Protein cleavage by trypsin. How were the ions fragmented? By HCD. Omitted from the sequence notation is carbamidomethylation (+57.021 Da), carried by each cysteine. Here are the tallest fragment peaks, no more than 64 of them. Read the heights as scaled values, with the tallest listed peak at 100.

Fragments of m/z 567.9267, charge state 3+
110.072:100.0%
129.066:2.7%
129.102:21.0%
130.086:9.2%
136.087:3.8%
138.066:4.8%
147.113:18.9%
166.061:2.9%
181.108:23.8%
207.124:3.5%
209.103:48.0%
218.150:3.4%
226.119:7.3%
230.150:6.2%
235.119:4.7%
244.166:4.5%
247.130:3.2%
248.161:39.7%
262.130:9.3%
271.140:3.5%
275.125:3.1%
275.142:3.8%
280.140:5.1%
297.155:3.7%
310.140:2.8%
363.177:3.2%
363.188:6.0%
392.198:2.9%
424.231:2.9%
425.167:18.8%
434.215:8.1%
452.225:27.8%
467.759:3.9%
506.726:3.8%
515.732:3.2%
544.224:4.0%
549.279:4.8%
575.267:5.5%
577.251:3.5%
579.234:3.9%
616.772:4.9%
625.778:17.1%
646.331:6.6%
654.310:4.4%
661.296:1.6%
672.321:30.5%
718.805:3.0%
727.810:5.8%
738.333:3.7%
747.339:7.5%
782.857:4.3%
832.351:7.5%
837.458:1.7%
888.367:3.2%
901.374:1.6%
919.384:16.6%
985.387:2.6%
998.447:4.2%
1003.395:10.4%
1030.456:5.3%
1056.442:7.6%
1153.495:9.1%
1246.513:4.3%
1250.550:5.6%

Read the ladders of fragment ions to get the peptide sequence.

Given a precursor m/z of 567.9267 and a charge of 3+, the neutral mass equals 1700.758 Da.

y series, read from the C-terminus, beginning at water plus a proton (19.018):
y1 147.113: +128.095 = K
y2 248.161: +101.048 = T
y3 363.188: +115.027 = D
y5 575.267: +212.079 = possibly D + P
y6 672.321: +97.054 = P
y7 832.351: +160.030 = C(+57.02)
y8 919.384: +87.033 = S
y9 1056.442: +137.058 = H
y10 1153.495: +97.053 = P
y11 1250.550: +97.055 = P
From the last y ion up to MH+: 451.22 = a stretch that the mass alone does not identify

b series (read from the N-terminus; start 1.007, a proton):
b2 209.103: +208.096 = possibly A + H
b3 280.140: +71.037 = A
b5 452.225: +172.085 = possibly A + T
b6 549.279: +97.054 = P
b7 646.331: +97.052 = P
b? 1030.456: +384.125 = a stretch that the mass alone does not identify

Combined: <gap 208.096>A<gap 172.085>PPHSCP<gap 212.079>DTK. These steps give only the mass of each gap.

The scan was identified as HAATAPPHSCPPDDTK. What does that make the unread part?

208.096 = HA (calculated 208.096)
172.085 = TA (calculated 172.085)
212.079 = PD (calculated 212.080)
The peptide's calculated mass is 1700.758 Da.

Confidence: almost certain, 99%
Annotated peaks: 110.072 -> immonium H | 129.102 -> y1-H2O | 130.086 -> y1-NH3 | 147.113 -> y1 | 181.108 -> a2 | 207.124 -> int PH-CO | 209.103 -> b2 | 230.150 -> y2-H2O | 235.119 -> int PH | 248.161 -> y2 | 262.130 -> b3-H2O | 275.142 -> b6²⁺ | 280.140 -> b3 | 310.140 -> int PPD | 363.177 -> b4-H2O | 363.188 -> y3 | 392.198 -> b8²⁺ | 424.231 -> a5 | 425.167 -> int PPDD | 434.215 -> b5-H2O | 452.225 -> b5 | 506.726 -> b10-H2O²⁺ | 515.732 -> b10²⁺ | 549.279 -> b6 | 575.267 -> y5 | 577.251 -> y10²⁺ | 579.234 -> int PPHSC | 616.772 -> y11-H2O²⁺ | 625.778 -> y11²⁺ | 646.331 -> b7 | 654.310 -> y6-H2O | 661.296 -> y12²⁺ | 672.321 -> y6 | 718.805 -> b14-H2O²⁺ | 727.810 -> b14²⁺ | 738.333 -> y14-H2O²⁺ | 747.339 -> y14²⁺ | 782.857 -> y15²⁺ | 832.351 -> y7 | 901.374 -> y8-H2O | 919.384 -> y8 | 1030.456 -> b10 | 1056.442 -> y9 | 1153.495 -> y10 | 1250.550 -> y11